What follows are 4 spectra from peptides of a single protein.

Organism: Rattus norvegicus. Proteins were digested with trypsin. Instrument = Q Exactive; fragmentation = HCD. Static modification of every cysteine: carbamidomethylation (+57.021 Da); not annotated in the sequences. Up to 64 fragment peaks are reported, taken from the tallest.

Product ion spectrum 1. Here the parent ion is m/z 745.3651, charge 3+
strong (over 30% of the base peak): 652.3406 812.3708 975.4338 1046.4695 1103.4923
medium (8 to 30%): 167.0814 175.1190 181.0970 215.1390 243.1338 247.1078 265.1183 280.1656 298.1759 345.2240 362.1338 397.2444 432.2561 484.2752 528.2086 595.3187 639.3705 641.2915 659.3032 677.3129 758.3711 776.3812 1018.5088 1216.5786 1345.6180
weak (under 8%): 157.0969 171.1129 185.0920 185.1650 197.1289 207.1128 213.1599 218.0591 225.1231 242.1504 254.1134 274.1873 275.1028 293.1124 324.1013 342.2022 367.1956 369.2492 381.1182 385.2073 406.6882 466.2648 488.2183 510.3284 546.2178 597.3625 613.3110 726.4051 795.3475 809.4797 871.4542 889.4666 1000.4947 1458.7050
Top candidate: EYSPSLVLELGAYCGYSAVR (firm, 99%)
Assignments:
mz,ion
175.12,y1
274.19,y2
345.22,y3
432.26,y4
595.32,y5
652.34,y6
812.37,y7
406.69,y7(2+)
975.43,y8
488.22,y8(2+)
1046.47,y9
1103.49,y10
1216.58,y11
1345.62,y12
1458.71,y13
293.11,b2
677.31,b6
776.38,b7
889.47,b8
1018.51,b9
795.35,y7-NH3
275.10,b2-H2O
362.13,b3-H2O
546.22,b5-H2O
659.30,b6-H2O
758.37,b7-H2O
871.45,b8-H2O
1000.49,b9-H2O
265.12,a2
157.10,internal SP-CO
167.08,internal SP-H2O
171.11,internal LG
185.09,internal SP
185.17,internal LV-CO
213.16,internal LV
215.14,internal LE-CO
218.06,internal CG
225.12,internal LE-H2O
242.15,internal LGA
243.13,internal LE
280.17,internal PSL-H2O
298.18,internal PSL
324.10,internal YC
342.20,internal VLE
385.21,internal SPSL
397.24,internal PSLV
510.33,internal PSLVL
639.37,internal PSLVLE

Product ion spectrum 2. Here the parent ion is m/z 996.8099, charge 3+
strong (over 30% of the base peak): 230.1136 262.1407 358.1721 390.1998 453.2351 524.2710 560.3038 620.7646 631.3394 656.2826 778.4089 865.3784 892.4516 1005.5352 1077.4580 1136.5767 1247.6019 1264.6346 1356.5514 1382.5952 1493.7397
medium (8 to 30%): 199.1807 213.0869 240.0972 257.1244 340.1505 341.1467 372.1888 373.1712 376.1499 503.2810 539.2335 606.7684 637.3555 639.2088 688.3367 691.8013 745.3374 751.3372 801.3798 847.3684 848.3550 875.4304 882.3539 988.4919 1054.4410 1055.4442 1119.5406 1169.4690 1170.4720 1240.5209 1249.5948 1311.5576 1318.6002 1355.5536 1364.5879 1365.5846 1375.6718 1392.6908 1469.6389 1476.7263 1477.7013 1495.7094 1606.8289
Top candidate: LLTM(ox)EM(ox)NPDYAAITQQMLNFAGLQDK (firm, 99%)
Assignments:
mz,ion
262.14,y2
390.20,y3
503.28,y4
560.30,y5
631.34,y6
778.41,y7
892.45,y8
1005.54,y9
1136.58,y10
1264.63,y11
1392.69,y12
1493.74,y13
1606.83,y14
1119.54,y20(2+)
751.34,b6
865.38,b7
1077.46,b9
1240.52,b10
1311.56,b11
1382.60,b12
372.19,y3-H2O
373.17,y3-NH3
875.43,y8-NH3
1247.60,y11-NH3
1375.67,y12-NH3
688.34,y12-NH3(2+)
1476.73,y13-NH3
801.38,b7-CH4SO
847.37,b7-H2O
848.36,b7-NH3
1318.60,b12-CH4SO
1364.59,b12-H2O
199.18,a2
213.09,internal PD
230.11,internal TQ
257.12,internal QQ
358.17,internal TQQ
376.15,internal PDY
1365.58,b12-H2O isotope

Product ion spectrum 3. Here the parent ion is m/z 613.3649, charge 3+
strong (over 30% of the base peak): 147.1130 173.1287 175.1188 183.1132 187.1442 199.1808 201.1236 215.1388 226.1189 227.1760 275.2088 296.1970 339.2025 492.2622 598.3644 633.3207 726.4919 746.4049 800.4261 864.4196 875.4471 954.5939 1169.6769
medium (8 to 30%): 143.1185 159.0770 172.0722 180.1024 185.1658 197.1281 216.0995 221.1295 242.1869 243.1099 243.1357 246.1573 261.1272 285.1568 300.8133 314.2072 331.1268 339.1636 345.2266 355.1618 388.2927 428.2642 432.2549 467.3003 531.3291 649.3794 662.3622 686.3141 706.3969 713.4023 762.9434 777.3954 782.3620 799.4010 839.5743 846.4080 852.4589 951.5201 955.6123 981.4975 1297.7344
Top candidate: VTILNGASQDLIPQLKK (firm, 99%)
Assignments:
mz,ion
147.11,y1
275.21,y2
388.29,y3
726.49,y6
839.57,y7
954.59,y8
1169.68,y10
1297.73,y12
649.38,y12(2+)
706.40,y13(2+)
762.94,y14(2+)
201.12,b2
314.21,b3
598.36,b6
183.11,b2-H2O
296.20,b3-H2O
981.50,b10-H2O
173.13,a2
216.10,internal GAS
243.11,internal NGA
285.16,internal LNG
331.13,internal SQD
339.20,internal IPQ
467.30,internal PQLK
Probably mixed in: KFDEILEVSDGIM(ox)VAR [z=3] - y1 175.12, y2 246.16, y3 345.23, y4 492.26, b5 633.32, y6 662.36, b6 746.40, y7 777.40, b7 875.45

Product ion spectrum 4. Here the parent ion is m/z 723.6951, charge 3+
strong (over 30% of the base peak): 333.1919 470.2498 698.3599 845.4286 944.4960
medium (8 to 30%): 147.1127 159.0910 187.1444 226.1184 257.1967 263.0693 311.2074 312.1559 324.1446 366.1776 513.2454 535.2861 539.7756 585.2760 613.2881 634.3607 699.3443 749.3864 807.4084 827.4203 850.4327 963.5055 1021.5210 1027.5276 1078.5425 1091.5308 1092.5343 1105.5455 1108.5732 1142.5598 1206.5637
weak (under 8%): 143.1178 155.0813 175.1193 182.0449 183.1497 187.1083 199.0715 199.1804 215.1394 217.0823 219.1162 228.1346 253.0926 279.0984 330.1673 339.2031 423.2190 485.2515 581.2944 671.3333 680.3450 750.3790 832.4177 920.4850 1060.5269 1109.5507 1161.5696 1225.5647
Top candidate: KKYDVDTLDM(ox)VFLDHWK (firm, 99%)
Assignments:
mz,ion
147.11,y1
333.19,y2
470.25,y3
585.28,y4
698.36,y5
845.43,y6
423.22,y6(2+)
944.50,y7
1091.53,y8
1206.56,y9
257.20,b2
535.29,b4
634.36,b5
749.39,b6
850.43,b7
963.51,b8
1078.54,b9
539.78,b9(2+)
1225.56,b10
613.29,b10(2+)
680.35,y5-H2O
827.42,y6-H2O
1027.53,y8-CH4SO
1142.56,y9-CH4SO
832.42,b7-H2O
1060.53,b9-H2O
1161.57,b10-CH4SO
187.14,internal TL-CO
199.07,internal DT-H2O
215.14,internal TL
217.08,internal DT
253.09,internal DH
263.07,internal DM(ox)
279.10,internal YD
312.16,internal DTL-H2O
324.14,internal HW
330.17,internal DTL
366.18,internal LDH
513.25,internal FLDH
159.09,immonium W
1092.53,y8 isotope

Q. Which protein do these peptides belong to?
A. Catechol O-methyltransferase (Comt, P22734).

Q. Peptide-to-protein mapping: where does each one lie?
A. EYSPSLVLELGAYCGYSAVR (99-118), LLTMEMNPDYAAITQQMLNFAGLQDK (129-154), VTILNGASQDLIPQLKK (155-171), KKYDVDTLDMVFLDHWK (171-187).

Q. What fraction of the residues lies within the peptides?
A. 79 of 264 amino acid residues (30%).